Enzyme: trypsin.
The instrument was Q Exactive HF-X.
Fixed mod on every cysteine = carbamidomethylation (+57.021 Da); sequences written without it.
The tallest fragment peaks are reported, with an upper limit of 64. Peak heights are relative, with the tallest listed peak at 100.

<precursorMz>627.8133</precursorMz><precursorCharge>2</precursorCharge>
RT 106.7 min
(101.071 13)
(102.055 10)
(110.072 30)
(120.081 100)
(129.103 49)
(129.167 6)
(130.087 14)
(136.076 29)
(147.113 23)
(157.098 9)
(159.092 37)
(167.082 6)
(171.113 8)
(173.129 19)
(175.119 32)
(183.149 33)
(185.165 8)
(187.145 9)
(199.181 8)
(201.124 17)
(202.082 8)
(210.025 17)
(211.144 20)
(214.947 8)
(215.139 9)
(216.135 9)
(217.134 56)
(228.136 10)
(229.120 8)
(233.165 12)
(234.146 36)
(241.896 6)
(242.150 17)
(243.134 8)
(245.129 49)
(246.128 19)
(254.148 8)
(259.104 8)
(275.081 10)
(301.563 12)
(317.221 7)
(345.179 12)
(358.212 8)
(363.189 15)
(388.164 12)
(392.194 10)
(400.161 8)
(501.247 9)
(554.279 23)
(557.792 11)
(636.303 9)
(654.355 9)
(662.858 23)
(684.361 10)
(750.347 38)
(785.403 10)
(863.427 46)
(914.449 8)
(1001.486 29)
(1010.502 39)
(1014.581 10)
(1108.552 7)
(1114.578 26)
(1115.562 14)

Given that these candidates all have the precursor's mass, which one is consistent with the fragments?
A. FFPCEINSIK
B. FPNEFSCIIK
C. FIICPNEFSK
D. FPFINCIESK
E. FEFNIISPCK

D, that is, FPFINCIESK.

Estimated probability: 0.99
What each peak is:
| m/z | ion |
|---|---|
| 147.113 | y1 |
| 234.146 | y2 |
| 363.189 | y3 |
| 636.303 | y5 |
| 750.347 | y6 |
| 863.427 | y7 |
| 1010.502 | y8 |
| 554.279 | y9 2+ |
| 245.129 | b2 |
| 392.194 | b3 |
| 129.103 | y1-H2O |
| 130.087 | y1-NH3 |
| 216.135 | y2-H2O |
| 345.179 | y3-H2O |
| 217.134 | a2 |
| 215.139 | int(IE-CO) |
| 228.136 | int(IN) |
| 243.134 | int(IE) |
| 275.081 | int(NC) |
| 358.212 | int(PFI) |
| 388.164 | int(INC) |
| 501.247 | int(INCI) |
| 102.055 | imm. E |
| 120.081 | imm. F |